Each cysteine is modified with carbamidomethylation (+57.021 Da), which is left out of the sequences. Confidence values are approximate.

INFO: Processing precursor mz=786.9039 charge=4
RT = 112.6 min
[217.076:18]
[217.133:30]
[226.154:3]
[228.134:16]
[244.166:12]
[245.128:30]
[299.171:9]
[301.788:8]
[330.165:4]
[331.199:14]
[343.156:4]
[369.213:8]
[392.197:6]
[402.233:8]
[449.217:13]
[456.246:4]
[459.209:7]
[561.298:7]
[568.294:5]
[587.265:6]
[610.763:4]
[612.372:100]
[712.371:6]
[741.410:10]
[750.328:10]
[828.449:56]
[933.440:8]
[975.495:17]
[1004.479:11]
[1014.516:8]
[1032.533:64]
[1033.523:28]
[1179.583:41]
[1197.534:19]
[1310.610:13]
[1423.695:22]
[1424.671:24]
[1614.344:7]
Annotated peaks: internal PF-CO 217.133 | y2-H2O 226.154 | internal IN 228.134 | y2 244.166 | internal PF 245.128 | internal NLA 299.171 | b3 330.165 | y3 331.199 | internal PIAS 369.213 | internal PFF 392.197 | y4 402.233 | internal PFFG 449.217 | b4 459.209 | b5 587.265 | y6 612.372 | y13++ 712.371 | y7 741.410 | b6 750.328 | y8 828.449 | y10-H2O 1014.516 | y10 1032.533 | y11 1179.583 | b10 1197.534 | b11 1310.610 | b12 1424.671
Rank 1: TDIEQYKN[Deamidated]GFINLALPFFGFSEPIASPK
Conf.: fairly confident
Competing matches: none
Precursor mass error: +0.3 ppm | Explained intensity: 78% | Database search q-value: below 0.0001 | Protein: Ubiquitin-activating enzyme E1 1 (SMACR_01774, A0A8S9A3E3) | Measured neutral mass: 3143.586 Da | Order not shown by the fragments: T1-I3, K7-F10, L13-L15, P16-F17, G19-F20, P23-I24, P27-K28

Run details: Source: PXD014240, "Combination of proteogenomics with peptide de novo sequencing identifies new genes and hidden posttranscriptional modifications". Taxon: Sordaria macrospora. Sample conditions: strain: R19027 (wild type); genotype: wild type; genome: PRJNA391581; material: mycelium; time: 7 days; medium: BMM liquid medium; method: trypsin digestion, pH 8. Peptides were produced with trypsin as the protease.